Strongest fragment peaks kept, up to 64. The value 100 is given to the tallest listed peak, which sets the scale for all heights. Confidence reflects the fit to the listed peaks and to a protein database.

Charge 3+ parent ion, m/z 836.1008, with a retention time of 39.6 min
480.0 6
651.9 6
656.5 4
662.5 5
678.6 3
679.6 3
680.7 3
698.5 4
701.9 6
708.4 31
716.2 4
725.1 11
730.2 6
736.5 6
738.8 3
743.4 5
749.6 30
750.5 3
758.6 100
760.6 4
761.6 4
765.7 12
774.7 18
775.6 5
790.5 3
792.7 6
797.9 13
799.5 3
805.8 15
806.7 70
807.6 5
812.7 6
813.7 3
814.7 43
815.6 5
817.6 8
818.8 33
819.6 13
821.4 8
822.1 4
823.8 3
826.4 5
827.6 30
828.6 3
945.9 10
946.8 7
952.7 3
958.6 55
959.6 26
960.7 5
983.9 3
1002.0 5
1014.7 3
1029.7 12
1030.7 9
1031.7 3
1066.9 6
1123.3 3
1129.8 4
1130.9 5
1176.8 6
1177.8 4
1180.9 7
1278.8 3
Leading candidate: unassigned

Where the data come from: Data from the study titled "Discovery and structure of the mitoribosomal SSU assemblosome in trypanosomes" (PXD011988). The sample was prepared from Trypanosoma brucei brucei TREU927. Sample conditions: strain: TREU927; material: affinity-purified mitoribosomal small subunit assembly intermediate. The proteins underwent trypsin digestion. Recorded on LTQ Orbitrap Elite. Low-resolution MS/MS; allow 0.5 m/z on fragment masses.